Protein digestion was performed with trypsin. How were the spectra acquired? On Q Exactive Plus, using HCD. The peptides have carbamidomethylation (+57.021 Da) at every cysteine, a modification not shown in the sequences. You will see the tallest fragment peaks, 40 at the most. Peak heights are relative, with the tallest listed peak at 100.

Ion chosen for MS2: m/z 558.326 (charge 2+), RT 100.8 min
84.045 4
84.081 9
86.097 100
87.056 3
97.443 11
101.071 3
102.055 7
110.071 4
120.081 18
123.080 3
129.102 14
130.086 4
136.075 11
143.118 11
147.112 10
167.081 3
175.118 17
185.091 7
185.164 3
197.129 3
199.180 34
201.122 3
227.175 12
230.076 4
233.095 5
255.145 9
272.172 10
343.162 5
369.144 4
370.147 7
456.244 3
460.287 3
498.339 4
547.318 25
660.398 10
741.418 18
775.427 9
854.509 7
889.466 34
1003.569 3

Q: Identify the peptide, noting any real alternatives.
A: LLNDISTALR
Confidence in the match: very strong

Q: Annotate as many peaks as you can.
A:
| m/z | ion |
|---|---|
| 175.118 | y1 |
| 460.287 | y4 |
| 547.318 | y5 |
| 660.398 | y6 |
| 775.427 | y7 |
| 889.466 | y8 |
| 227.175 | b2 |
| 456.244 | b4 |
| 199.180 | a2 |
| 201.122 | IS internal |
| 230.076 | ND internal |
| 343.162 | LND internal |
| 86.097 | immonium L/I |
| 87.056 | immonium N |

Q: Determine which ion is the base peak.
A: m/z: 86.097 | Ion: immonium L/I | Description: the immonium ion of leucine or isoleucine

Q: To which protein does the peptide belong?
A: Ras/Rap GTPase-activating protein SynGAP (Syngap1, F6SEU4), residues 717 to 726.

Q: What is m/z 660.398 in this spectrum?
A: Peak at m/z 660.398, assigned y6: the last 6 residues (ISTALR), charge 1+.